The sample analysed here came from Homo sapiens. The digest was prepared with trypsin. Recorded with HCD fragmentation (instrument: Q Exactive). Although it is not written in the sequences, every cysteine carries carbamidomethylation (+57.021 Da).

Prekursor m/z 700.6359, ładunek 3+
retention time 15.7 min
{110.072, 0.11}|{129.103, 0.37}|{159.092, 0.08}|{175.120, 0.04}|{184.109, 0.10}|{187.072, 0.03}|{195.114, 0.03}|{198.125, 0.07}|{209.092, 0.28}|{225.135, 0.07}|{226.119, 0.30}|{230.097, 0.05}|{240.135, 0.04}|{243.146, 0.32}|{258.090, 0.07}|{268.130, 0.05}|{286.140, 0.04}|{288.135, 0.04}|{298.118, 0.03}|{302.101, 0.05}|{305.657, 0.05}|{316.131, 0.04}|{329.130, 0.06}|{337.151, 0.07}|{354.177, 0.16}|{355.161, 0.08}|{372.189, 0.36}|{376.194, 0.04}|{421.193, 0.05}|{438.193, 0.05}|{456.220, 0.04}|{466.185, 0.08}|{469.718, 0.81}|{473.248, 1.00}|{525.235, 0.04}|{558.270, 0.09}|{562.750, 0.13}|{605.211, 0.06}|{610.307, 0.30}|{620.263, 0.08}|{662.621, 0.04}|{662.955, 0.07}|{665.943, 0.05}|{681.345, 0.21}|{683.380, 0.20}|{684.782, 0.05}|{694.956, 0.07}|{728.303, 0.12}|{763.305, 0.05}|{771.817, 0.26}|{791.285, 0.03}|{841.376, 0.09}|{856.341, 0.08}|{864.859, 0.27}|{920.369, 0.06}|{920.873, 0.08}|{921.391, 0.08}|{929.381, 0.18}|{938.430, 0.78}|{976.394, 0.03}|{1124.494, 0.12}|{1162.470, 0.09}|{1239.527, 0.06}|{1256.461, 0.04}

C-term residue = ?
R, that is, arginine.

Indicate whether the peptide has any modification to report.
The answer is no.

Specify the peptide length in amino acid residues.
Residues: 18.

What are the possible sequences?
NKEWSSEDGEPCAHPNSR
P(correct): 0.99
Lower-ranked matches: none close

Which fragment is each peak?
175.120  y1
376.194  y3
473.248  y4
610.307  y5
305.657  y5++
681.345  y6
841.376  y7
421.193  y7++
938.430  y8
469.718  y8++
1124.494  y10
562.750  y10++
1239.527  y11
620.263  y11++
684.782  y12++
728.303  y13++
771.817  y14++
864.859  y15++
929.381  y16++
662.621  y17+++
243.146  b2
372.189  b3
558.270  b4
1162.470  b10
456.220  y4-NH3
525.235  y9-H2O++
763.305  y14-NH3++
856.341  y15-NH3++
920.369  y16-H2O++
920.873  y16-NH3++
225.135  b2-H2O
226.119  b2-NH3
354.177  b3-H2O
355.161  b3-NH3
694.956  p-NH3+++
187.072  internal GE
230.097  internal PC-CO
258.090  internal PC
288.135  internal EW-CO
298.118  internal EW-H2O
302.101  internal EDG
316.131  internal EW
329.130  internal PCA
466.185  internal PCAH
110.072  immonium H
159.092  immonium W
662.955  y17+++ M+1